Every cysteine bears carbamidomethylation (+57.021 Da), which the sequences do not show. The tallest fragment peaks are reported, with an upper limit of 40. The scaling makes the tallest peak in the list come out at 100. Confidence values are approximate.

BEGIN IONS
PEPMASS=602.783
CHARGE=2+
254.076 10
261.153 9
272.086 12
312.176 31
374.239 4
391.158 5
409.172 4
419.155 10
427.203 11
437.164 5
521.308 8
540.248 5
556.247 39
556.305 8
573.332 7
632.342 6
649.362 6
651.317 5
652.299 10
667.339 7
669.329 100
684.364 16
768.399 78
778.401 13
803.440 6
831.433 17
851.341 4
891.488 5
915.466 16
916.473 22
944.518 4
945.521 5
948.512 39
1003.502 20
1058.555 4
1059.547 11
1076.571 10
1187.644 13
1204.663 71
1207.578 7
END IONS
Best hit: DSSFVLEDHR 99%
Calculated mass: 1203.5520 Da; Bond coverage: 6 of 9; Measured neutral mass: 1203.551 Da
Marked peaks: b3-H2O at 272.086, y2 at 312.176, a4 at 409.172, b4-H2O at 419.155, y3 at 427.203, b4 at 437.164, y4 at 556.247, y5-H2O at 651.317, y5-NH3 at 652.299, y5 at 669.329, y6 at 768.399, y7 at 915.466

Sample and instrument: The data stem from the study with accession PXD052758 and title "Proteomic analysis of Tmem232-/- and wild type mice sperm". Material from Mus musculus was analysed. Sample details: material: sperm from caudal epididymis; time: 8 weeks old; multiplexed genotypes: Tmem232 knockout and wild type. Proteolytic enzyme: trypsin. The data come from timsTOF Pro. The software merged each recognised isotope cluster into one peak at charge 1.